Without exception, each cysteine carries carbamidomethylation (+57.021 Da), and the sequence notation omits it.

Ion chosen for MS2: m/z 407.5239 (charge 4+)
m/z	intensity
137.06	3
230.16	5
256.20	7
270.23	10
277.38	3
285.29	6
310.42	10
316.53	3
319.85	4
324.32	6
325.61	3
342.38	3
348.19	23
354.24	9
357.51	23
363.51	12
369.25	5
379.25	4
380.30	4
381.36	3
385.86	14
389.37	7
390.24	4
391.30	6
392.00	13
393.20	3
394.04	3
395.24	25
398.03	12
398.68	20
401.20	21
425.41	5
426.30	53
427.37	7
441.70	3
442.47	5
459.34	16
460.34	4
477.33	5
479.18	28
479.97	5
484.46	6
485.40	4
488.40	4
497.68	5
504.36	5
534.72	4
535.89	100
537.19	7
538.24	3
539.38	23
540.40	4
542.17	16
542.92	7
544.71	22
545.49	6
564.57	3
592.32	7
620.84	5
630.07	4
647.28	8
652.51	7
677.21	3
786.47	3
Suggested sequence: K[Label:13C(6)15N(2)]R[Label:13C(6)15N(4)]PATAK[Label:13C(6)15N(2)]PVLLGITK[Label:13C(6)15N(2)]
How sure: confident, 99%
Mass error: +1.2 ppm | Bonds covered: 5 of 14 | Observed mass: 1626.066 Da
Peak identities: y2 = 256.20 | y5++ = 270.23 | y3 = 369.25 | y4 = 426.30 | y4 isotope = 427.37 | b10-H2O++ = 535.89 | y5 = 539.38 | y5 isotope = 540.40 | b10++ = 544.71 | y6 = 652.51

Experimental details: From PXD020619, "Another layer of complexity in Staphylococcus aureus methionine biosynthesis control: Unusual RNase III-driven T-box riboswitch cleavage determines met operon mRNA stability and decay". Organism of origin: Staphylococcus aureus subsp. aureus str. Newman. Proteins were proteolysed with trypsin. Ion dissociation was performed by CID. Low-resolution MS/MS; allow 0.5 m/z on fragment masses.